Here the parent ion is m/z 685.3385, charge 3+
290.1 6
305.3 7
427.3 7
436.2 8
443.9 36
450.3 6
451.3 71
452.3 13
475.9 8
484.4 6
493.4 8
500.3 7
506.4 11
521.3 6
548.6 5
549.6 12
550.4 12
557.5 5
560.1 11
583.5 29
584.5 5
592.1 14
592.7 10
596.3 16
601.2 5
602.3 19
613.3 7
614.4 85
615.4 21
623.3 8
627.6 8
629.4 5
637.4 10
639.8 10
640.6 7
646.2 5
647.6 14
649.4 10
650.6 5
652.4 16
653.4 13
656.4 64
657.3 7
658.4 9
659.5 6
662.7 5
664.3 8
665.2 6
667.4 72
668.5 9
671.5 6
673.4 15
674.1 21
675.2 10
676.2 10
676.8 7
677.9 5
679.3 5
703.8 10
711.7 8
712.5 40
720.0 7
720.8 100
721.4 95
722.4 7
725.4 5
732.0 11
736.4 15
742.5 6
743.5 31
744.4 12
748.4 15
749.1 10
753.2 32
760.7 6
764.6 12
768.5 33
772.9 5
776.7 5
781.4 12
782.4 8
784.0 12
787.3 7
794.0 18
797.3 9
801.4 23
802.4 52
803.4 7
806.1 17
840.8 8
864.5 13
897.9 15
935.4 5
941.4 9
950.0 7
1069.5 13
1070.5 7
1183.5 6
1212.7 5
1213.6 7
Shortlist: {"[TMTpro]-SEMEC[Carbamidomethyl]QNQEYK[TMTpro]": "probable, 90%"}
Modified residues: a TMTpro tag on the N-terminus, carbamidomethylation on C5 and a TMTpro tag on K11 | Formula: C73[13C]14H138N18[15N]4O30S2 | Calculated mass: 2052.9742 Da | Precursor error: +9.5 ppm | Cleavages seen: 9 of 10 | From protein: Keratin, type I cytoskeletal 13 (KRT13, P13646) | Position in protein: 379-389 | Species: Homo sapiens | Observed mass: 2052.994 Da
Peak assignments: b9++ 720.8, y2+ 614.4, y1+ 451.3, b8++ 656.4, b10++ 802.4, y3+ 743.5, y2+ iso1 615.4, b3+ 652.4, y1+ iso1 452.3, b6+ 1069.5, b4+ 781.4, y3+ iso1 744.4, y7++ 637.4, b7++ 592.7, b5+ 941.4, y5++ or a2+ 493.4, b4+ iso1 782.4, b6+ iso1 1070.5, b7+ 1183.5, b2+ 521.3, y6++ 557.5

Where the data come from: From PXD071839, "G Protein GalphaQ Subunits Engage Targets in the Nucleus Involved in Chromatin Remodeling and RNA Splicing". The sample under study is from Homo sapiens. Recorded for this sample: strain: HEK293A; material: cells; extract: streptavidin pulldown of biotinylated proteins; multiplexed conditions: Galphaq(Q209L)-TurboID, Galphaq(wild type)-TurboID, TurboID-CaaX control. Digestion was done with trypsin. Fragmentation: CID; instrument: Orbitrap Fusion. The fragment scans are low resolution (about ±0.5 m/z).